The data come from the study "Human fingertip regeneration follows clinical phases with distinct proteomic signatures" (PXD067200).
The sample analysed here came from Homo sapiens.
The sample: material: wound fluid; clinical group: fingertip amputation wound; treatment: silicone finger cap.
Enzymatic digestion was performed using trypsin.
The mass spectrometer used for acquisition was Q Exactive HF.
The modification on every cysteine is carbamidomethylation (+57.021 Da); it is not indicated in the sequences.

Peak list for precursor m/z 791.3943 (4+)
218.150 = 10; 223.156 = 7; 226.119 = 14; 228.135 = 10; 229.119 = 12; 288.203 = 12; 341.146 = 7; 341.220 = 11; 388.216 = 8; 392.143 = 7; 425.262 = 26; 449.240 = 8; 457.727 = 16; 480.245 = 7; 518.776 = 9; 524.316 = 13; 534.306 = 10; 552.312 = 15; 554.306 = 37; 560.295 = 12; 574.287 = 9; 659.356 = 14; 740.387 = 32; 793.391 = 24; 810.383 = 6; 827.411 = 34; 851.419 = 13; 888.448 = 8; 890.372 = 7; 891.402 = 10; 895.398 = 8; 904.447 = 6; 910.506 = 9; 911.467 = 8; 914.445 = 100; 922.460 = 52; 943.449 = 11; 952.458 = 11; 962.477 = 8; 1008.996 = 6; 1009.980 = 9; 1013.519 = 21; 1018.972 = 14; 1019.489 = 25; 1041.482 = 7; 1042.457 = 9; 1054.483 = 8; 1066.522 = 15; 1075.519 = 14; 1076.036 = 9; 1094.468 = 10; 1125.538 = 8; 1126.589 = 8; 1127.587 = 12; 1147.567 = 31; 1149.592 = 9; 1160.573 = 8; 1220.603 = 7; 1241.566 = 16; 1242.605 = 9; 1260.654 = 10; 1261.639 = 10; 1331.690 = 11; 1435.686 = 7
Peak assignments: 288.203 -> y2 +IR | 425.262 -> y3 +H | 554.306 -> y4 +E | 740.387 -> y5 +W | 827.411 -> y6 +S | 914.445 -> y7 +S | 457.727 -> y7 2+ | 1013.519 -> y8 +V | 1126.589 -> y9 +L | 552.312 -> b5 | 851.419 -> b8 +PSD | 922.460 -> b9 +A | 1147.567 -> b11 +PQ | 574.287 -> b11 2+ | 1260.654 -> b12 +I | 1018.972 -> b18 2+ | 1075.519 -> b19 2+ +L | 810.383 -> y6-NH3 | 943.449 -> y15-NH3 2+ | 534.306 -> b5-H2O | 904.447 -> b9-H2O | 888.448 -> b16-NH3 2+ | 952.458 -> b17-H2O 2+ | 1009.980 -> b18-H2O 2+ | 1066.522 -> b19-H2O 2+ | 524.316 -> a5 | 226.119 -> int. PQ | 229.119 -> int. DL
Sequence: LTLSHPSDAPQIQEM(ox)KEDLVSSWEHIR [almost certain, 99%]
Modifications: oxidation on M15
Elemental formula: C137H216N38O46S
Theoretical neutral mass: 3161.5452 Da
Precursor error: +0.9 ppm
Bond coverage: 13 of 26
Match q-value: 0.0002
Organism: Homo sapiens
Residues the ladder does not order: L1-H5, P6-D8, P10-Q11, Q13-D18, I26-R27